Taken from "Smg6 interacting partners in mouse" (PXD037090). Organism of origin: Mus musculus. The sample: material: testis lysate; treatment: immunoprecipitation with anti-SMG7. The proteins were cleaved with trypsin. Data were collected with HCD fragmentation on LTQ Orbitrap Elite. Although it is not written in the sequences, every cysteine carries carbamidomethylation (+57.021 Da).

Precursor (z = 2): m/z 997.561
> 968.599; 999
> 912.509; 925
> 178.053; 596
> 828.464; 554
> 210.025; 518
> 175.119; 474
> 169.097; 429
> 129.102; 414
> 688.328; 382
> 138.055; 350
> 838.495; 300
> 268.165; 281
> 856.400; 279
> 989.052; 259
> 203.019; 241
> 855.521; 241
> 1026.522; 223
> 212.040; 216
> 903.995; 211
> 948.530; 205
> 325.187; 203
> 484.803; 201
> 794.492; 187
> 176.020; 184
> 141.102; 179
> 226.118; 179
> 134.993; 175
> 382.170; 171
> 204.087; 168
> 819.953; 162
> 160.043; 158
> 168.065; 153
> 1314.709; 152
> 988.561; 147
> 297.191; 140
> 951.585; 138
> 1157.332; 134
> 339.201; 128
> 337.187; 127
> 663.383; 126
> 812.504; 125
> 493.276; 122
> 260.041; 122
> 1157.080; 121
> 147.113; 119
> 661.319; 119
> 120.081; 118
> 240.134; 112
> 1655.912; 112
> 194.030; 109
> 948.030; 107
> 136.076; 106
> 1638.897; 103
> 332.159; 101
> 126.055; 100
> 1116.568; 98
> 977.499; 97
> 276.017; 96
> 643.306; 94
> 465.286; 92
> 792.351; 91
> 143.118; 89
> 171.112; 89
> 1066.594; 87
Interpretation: VAPAPAGVFTDIPISNIRR
Chance of being right: 0.90
Mods: none | Molecular formula: C90H148N26O25 | Theoretical neutral mass: 1993.1109 Da | Explained intensity: 54% | Bond coverage: 8 of 18 | Protein match: Dihydrolipoyllysine-residue acetyltransferase component of pyruvate dehydrogenase complex, mitochondrial (Dlat, Q8BMF4) | Position in protein: 407-425 | Organism: Mus musculus | Neutral mass: 1993.107 Da | Order not fixed by the main ion series: P5-V8, F9-D11, P13-R18
Interpreted peaks: 120.081 -> immonium F | 141.102 -> AP-CO internal | 143.118 -> a2 | 169.097 -> AP internal | 171.112 -> b2 | 175.119 -> y1 | 226.118 -> PAG internal | 240.134 -> APA internal | 268.165 -> b3 | 325.187 -> PAGV internal | 337.187 -> APAP internal | 339.201 -> b4 | 493.276 -> PAPAGV internal | 663.383 -> b8 | 819.953 -> y15-NH3(2+) | 828.464 -> y15(2+) | 838.495 -> y7-NH3 | 855.521 -> y7 | 903.995 -> y17-NH3(2+) | 912.509 -> y17(2+) | 948.030 -> y18(2+) | 948.530 -> y18(2+) iso1 | 968.599 -> y8 | 988.561 -> precursor-H2O(2+) | 989.052 -> precursor-NH3(2+) | 1026.522 -> b11 | 1066.594 -> y9-NH3 | 1314.709 -> y11-NH3 | 1638.897 -> y15-NH3 | 1655.912 -> y15